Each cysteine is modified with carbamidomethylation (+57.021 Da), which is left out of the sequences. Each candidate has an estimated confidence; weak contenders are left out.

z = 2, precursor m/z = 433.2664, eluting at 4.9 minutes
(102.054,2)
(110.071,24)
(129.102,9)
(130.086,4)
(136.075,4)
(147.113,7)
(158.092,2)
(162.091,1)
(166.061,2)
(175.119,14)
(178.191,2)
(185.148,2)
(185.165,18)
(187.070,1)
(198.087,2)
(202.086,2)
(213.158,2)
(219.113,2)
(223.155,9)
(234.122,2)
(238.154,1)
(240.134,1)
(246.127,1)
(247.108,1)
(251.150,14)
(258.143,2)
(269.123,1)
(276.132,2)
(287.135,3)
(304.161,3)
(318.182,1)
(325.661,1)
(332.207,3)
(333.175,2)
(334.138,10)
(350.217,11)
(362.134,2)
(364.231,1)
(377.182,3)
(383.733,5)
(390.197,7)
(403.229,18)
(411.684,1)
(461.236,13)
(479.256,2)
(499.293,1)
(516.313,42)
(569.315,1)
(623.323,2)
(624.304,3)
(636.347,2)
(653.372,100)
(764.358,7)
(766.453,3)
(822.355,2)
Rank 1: VIHLVER
Probability correct: 99%
Mass error: +0.1 ppm; Matched intensity: 72%; Cleavages seen: 6 of 6; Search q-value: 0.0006
Explained peaks:
y1+	175.119
y2+	304.161
y3+	403.229
y4+	516.313
y5+	653.372
y6+	766.453
y6++	383.733
b2+	213.158
b3+	350.217
y1-NH3+	158.092
y2-NH3+	287.135
y5-NH3+	636.347
y5-H2O++	318.182
b3-H2O+	332.207
a2+	185.165
int. IH-CO	223.155
int. IH	251.150
int. IHL	364.231
Imm-E	102.054
Imm-H	110.071

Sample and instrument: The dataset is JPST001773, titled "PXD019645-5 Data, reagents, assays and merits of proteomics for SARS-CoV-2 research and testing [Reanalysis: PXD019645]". Enzyme: trypsin. Which instrument? Orbitrap Fusion Lumos.